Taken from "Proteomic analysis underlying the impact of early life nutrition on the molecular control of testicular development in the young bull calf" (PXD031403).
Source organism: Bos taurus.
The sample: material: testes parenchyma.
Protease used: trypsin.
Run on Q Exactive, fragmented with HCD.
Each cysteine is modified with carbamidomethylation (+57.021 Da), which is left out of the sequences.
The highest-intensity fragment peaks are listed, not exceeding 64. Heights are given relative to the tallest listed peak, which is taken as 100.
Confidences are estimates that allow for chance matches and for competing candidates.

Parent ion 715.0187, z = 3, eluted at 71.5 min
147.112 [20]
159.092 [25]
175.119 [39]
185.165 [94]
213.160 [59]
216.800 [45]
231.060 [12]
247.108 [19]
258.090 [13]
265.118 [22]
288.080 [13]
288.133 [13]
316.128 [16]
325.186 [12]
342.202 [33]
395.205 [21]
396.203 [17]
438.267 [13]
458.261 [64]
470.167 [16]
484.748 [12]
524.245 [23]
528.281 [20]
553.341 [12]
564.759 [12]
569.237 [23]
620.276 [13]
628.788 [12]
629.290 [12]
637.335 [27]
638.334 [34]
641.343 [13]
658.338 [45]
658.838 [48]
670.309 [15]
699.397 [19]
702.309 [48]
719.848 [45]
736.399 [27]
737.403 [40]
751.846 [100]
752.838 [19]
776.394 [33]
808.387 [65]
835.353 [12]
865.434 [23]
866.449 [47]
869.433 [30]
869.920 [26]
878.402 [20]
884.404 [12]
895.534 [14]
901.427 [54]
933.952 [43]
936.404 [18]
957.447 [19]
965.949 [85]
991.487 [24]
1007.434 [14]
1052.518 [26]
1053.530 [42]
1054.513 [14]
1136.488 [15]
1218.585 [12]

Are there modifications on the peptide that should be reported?
Yes, this peptide has oxidation on M7.

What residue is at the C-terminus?
R, arginine.

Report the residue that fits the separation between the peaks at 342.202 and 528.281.
The spacing of 186.079 matches tryptophan (W), whose residue mass is 186.079.

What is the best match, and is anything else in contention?
LVEWIVM(+15.99)QCGPDVGRPDR
Confidence: confident
Competing matches: none close

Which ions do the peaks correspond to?
mz,ion
175.12,y1
484.75,y9(2+)
564.76,y10(2+)
628.79,y11(2+)
702.31,y12(2+)
751.85,y13(2+)
808.39,y14(2+)
901.43,y15(2+)
965.95,y16(2+)
213.16,b2
342.20,b3
528.28,b4
620.28,y11-NH3(2+)
670.31,y12-CH4SO(2+)
719.85,y13-CH4SO(2+)
869.43,y15-CH4SO(2+)
933.95,y16-CH4SO(2+)
869.92,b15-H2O(2+)
185.17,a2
288.13,int. EW-CO
316.13,int. EW
159.09,immonium W
629.29,y11(2+) iso1

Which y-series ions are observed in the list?
y1, y9, y10, y11, y12, y13, y14, y15 and y16.